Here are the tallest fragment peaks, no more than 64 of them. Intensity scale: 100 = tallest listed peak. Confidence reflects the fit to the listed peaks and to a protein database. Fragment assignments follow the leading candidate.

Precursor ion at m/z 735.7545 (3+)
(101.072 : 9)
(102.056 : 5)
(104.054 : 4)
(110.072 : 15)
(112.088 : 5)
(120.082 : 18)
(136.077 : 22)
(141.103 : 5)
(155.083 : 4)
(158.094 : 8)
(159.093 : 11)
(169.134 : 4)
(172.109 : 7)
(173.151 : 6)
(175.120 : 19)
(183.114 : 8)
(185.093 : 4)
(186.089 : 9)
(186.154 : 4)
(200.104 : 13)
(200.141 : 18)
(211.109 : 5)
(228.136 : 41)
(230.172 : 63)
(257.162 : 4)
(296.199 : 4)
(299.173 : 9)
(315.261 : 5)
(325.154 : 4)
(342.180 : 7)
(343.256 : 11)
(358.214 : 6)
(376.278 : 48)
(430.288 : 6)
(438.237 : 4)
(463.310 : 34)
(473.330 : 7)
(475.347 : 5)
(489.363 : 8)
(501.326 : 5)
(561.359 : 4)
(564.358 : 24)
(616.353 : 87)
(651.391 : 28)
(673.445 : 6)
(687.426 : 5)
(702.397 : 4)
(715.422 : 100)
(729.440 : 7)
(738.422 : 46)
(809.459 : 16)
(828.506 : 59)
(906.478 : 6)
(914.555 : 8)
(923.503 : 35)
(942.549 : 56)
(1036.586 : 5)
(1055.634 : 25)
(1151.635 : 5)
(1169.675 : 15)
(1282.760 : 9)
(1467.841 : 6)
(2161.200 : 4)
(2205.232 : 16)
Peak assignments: 376.28 is y1; 463.31 is y2; 564.36 is y3; 651.39 is y4; 738.42 is y5; 809.46 is y6; 923.50 is y7; 1036.59 is y8; 343.26 is b1; 430.29 is b2; 501.33 is b3; 616.35 is b4; 715.42 is b5; 828.51 is b6; 942.55 is b7; 1055.63 is b8; 1169.68 is b9; 1282.76 is b10; 1467.84 is b12; 906.48 is y7-NH3; 315.26 is a1; 473.33 is a3; 687.43 is a5; 914.56 is a7; 158.09 is internal NA-CO; 186.09 is internal NA; 200.14 is internal LN-CO; 228.14 is internal LN; 299.17 is internal INA; 342.18 is internal NLN; 230.17 is tag ion
Peptide: [+229.1629]-LSADVLNLNINASSTSK[+229.1629] (firm)
Modifications: a TMT 6/10/11-plex tag on the N-terminus and a TMT 6/10/11-plex tag on K17; Precursor mass error: -0.1 ppm; Intensity explained: 76%; From protein: Aspartate carbamoyltransferase catalytic subunit (pyrB, Q0K7N2); Precursor neutral mass: 2204.242 Da; Order taken from the database: none

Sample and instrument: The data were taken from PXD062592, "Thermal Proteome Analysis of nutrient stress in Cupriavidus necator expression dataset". Origin (species): Cupriavidus necator H16. The sample: strain: H16; material: cells. Enzymatic digestion was performed using trypsin. The measurements were made on Q Exactive. Note that fragments of known charge are reported as if singly charged.